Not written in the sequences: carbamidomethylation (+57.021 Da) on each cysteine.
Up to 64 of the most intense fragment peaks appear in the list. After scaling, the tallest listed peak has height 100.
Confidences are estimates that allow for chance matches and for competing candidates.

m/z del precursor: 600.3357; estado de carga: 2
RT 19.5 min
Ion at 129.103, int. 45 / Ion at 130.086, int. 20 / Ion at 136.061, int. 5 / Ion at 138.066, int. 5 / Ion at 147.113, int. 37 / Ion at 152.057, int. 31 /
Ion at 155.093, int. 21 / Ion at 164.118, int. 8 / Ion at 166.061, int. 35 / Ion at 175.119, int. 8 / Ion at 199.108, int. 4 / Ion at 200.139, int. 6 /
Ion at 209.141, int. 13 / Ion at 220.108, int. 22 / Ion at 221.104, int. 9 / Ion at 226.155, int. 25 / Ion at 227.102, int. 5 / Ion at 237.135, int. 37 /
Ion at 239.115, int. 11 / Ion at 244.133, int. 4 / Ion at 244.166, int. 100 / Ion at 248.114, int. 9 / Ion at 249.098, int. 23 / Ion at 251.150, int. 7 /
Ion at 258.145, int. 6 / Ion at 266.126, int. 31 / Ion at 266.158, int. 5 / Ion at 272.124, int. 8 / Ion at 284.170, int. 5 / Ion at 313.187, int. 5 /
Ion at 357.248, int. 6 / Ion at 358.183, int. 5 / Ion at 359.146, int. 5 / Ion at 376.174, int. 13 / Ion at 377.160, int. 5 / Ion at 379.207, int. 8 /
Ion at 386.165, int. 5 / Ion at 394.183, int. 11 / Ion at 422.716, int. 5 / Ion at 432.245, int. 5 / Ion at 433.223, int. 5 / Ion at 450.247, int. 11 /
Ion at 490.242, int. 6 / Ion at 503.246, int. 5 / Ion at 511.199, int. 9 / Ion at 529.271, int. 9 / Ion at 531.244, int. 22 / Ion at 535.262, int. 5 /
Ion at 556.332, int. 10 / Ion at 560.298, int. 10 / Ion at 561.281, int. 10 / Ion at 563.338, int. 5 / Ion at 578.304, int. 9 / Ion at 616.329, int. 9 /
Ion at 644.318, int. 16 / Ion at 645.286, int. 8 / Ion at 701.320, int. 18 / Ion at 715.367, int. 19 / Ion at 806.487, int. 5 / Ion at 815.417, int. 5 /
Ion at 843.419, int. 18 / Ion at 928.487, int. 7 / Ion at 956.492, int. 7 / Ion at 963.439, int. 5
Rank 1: HQQHLAQLPK
Confidence: 99%
Next best: none in contention
Chemical formula: C53H86N18O14; Mass error: -0.2 ppm; Backbone bonds with an ion: 8 of 9; Precursor neutral mass: 1198.657 Da; Order taken from the database: H1-Q2
Peak assignments:
y1 +K	147.11
y2 +P	244.17
y3 +L	357.25
y7	806.49
b2 +HQ	266.13
b3 +Q	394.18
b4 +H	531.24
b5 +L	644.32
b6 +A	715.37
b6++	358.18
b7 +Q	843.42
b8 +L	956.49
y1-H2O	129.10
y1-NH3	130.09
y2-H2O	226.16
b2-H2O	248.11
b2-NH3	249.10
b3-H2O	376.17
b3-NH3	377.16
a4	503.25
a5	616.33
int(HL)	251.15
int(LAQ)	313.19
int(QHL)	379.21
int(QHLA)	450.25

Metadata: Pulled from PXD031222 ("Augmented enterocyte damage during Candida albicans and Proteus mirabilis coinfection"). Species listed for the study: Candida albicans and Proteus mirabilis HI4320. For digestion, trypsin was used. The data come from Q Exactive HF.